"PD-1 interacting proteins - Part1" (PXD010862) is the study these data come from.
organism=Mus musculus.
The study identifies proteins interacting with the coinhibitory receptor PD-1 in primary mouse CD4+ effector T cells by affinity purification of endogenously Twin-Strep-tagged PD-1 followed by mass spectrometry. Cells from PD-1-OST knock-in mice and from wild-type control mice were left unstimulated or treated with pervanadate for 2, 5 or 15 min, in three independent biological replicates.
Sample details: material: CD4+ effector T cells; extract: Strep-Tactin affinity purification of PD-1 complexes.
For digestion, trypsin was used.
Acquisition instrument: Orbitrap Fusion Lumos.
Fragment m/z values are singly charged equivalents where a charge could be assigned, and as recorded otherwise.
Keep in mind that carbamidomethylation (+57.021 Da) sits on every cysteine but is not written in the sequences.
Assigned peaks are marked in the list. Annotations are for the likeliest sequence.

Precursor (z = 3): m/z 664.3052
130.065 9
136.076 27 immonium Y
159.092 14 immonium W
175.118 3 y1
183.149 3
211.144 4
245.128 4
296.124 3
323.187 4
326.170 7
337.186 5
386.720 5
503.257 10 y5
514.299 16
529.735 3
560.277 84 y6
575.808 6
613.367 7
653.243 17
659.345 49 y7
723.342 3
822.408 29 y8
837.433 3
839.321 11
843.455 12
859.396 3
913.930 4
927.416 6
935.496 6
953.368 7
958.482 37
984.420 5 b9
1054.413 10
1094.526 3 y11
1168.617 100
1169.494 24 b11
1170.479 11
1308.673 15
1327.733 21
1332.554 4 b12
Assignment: NAHS[Formyl]ATTWSGQYVGGAEAR
Match confidence: 0.15
Next best: NAHSAT[Formyl]TWSGQYVGGAEAR - 0.10; NAHSATT[Formyl]WSGQYVGGAEAR - 0.10
The fragments leave the site open.